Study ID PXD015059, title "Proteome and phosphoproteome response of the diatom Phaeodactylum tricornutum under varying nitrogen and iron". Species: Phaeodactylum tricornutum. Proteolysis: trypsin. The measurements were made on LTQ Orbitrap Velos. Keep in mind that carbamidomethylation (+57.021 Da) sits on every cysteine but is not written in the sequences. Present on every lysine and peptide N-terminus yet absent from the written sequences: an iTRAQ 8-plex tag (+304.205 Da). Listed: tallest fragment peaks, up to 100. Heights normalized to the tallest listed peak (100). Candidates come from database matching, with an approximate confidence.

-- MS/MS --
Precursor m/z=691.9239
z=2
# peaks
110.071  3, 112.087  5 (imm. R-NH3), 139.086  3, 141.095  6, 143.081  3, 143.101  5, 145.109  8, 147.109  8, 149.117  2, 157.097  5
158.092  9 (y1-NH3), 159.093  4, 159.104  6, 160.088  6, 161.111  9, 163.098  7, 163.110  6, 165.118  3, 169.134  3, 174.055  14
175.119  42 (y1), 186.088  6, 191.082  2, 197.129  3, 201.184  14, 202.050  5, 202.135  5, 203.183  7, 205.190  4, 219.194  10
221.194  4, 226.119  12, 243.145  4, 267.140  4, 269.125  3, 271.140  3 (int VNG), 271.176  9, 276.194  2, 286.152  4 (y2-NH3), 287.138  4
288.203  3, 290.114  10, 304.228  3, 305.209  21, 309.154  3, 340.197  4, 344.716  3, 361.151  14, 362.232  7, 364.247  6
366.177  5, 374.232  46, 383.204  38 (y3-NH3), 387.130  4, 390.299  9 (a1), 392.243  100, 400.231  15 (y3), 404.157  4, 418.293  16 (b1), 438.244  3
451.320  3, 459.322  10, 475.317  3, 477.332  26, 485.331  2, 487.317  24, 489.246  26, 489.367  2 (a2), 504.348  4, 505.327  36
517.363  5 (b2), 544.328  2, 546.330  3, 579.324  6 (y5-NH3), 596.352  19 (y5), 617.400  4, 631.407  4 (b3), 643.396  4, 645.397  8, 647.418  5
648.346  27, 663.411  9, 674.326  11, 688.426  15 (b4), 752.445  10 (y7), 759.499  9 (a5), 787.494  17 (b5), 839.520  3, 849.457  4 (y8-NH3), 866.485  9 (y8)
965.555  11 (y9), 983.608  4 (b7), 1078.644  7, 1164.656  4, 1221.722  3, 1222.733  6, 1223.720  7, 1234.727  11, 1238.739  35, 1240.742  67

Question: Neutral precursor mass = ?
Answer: 1381.833 Da, from (m/z − 1.00728) × 2.

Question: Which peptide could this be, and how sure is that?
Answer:
- LVNGVPVPQR (0.99)

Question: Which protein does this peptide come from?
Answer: S-adenosylmethionine synthase (PHATRDRAFT_bd913, B7S466), residues 177 to 186.

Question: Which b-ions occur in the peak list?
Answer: b1, b2, b3, b4, b5 and b7.